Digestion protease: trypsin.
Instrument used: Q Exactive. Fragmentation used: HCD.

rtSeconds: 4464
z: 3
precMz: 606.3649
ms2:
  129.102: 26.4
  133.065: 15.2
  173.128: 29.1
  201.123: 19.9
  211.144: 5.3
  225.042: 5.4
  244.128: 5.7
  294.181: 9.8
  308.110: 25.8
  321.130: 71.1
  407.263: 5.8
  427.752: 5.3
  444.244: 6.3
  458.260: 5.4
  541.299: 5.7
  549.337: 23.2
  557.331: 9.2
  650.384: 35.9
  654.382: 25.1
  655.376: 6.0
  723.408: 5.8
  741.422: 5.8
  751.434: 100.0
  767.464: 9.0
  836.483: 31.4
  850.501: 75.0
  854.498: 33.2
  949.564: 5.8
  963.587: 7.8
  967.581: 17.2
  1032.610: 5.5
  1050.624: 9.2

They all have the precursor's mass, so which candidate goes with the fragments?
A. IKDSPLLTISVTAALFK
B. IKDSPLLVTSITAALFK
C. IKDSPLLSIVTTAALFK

C, which is IKDSPLLSIVTTAALFK. Matching b and y ions: 11 for A, 11 for B and 15 for C.

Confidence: 0.99
Labelled peaks: y1-H2O (129.10) | internal-LS-CO (173.13) | internal-LS (201.12) | internal-PL (211.14) | internal-KD (244.13) | y2 (294.18) | y3 (407.26) | b8++ (427.75) | b4 (444.24) | b5 (541.30) | y5 (549.34) | y6 (650.38) | b6 (654.38) | y7 (751.43) | b7 (767.46) | b8-H2O (836.48) | y8 (850.50) | b8 (854.50) | b9-H2O (949.56) | y9 (963.59) | b9 (967.58) | y10-H2O (1032.61) | y10 (1050.62)